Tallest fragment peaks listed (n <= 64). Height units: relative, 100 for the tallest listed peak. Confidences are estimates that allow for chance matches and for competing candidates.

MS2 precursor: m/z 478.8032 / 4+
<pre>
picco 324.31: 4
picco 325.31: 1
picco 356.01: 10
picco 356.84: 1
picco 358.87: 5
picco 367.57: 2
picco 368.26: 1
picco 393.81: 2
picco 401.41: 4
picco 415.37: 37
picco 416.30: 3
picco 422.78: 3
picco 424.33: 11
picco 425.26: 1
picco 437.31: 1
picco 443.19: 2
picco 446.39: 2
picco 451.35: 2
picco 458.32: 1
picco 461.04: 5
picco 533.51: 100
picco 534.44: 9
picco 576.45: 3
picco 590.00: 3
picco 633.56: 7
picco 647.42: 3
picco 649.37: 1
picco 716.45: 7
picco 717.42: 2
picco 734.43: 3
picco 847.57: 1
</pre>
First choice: (tmtpro)-ASLASLPPLHVAK(tmtpro)
Confidence in the match: 90%
Runners-up: none in contention
Formula: C76[13C]14H152N18[15N]4O22
Theoretical neutral mass: 1911.1803 Da
Error: +1.8 ppm
Matched intensity: 76%
Bonds covered: 5 of 12
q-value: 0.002
Precursor neutral mass: 1911.184 Da
Residues whose order the peaks leave open: A1-L3, P7-A12
Assigned peaks: 451.35 = y1 | 533.51 = y7++ | 356.01 = y7+++ | 590.00 = y8++ | 633.56 = y9++ | 576.45 = b3 | 647.42 = b4 | 734.43 = b5 | 847.57 = b6 | 424.33 = b6++ | 415.37 = b6-H2O++

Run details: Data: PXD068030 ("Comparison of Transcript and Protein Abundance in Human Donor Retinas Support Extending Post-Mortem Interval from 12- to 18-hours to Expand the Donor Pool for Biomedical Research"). Taxonomy: Homo sapiens. Protease used: trypsin. Note that the data were acquired on Orbitrap Eclipse with CID fragmentation. The fragment scans are low resolution (about ±0.5 m/z).